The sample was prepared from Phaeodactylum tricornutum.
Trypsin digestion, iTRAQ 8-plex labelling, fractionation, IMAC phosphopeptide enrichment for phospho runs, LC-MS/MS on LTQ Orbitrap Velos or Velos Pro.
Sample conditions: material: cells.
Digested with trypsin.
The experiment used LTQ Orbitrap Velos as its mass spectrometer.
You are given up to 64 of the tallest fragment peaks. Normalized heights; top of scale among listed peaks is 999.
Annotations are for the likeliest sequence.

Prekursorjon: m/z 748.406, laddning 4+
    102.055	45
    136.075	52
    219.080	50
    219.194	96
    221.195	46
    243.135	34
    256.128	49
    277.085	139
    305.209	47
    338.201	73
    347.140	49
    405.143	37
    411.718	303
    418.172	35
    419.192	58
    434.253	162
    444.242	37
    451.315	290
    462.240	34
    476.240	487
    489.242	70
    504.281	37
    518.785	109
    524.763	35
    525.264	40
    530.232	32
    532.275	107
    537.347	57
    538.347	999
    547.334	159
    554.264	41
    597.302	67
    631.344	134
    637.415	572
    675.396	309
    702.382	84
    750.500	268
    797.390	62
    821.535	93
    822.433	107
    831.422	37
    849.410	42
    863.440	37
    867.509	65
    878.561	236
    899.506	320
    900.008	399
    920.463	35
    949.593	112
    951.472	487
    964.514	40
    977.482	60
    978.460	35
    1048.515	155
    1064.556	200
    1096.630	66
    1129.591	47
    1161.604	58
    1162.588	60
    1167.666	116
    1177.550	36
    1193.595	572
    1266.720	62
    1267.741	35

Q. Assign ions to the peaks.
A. 102.055 is immonium E | 136.075 is immonium Y | 219.080 is internal AM[Oxidation] | 243.135 is internal EI | 256.128 is internal PGT | 277.085 is internal M[Oxidation]E | 305.209 is tag ion | 405.143 is internal QM[Oxidation]E | 419.192 is internal PGTY | 434.253 is b1 | 451.315 is y1 | 532.275 is internal PGTYL | 538.347 is y2 | 547.334 is b2 | 631.344 is internal PGTYLV | 637.415 is y3 | 675.396 is b3 | 750.500 is y4 | 821.535 is y5 | 822.433 is b4 | 867.509 is y15-CH4SO++ | 878.561 is y6 | 899.506 is y15++ | 900.008 is y15++ isotope | 949.593 is y7 | 951.472 is b5 | 1064.556 is b6 | 1096.630 is y8 | 1167.666 is y9 | 1193.595 is b7

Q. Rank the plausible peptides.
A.
1) [iTRAQ8plex]-ELQM[Oxidation]EIEPGTYLVAM[Oxidation]AGALVSK[iTRAQ8plex] [99%]

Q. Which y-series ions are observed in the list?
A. y1, y2, y3, y4, y5, y6, y7, y8, y9 and y15.

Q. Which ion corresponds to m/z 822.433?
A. m/z 822.433: b4, the first 4 residues (ELQM), charge 1+.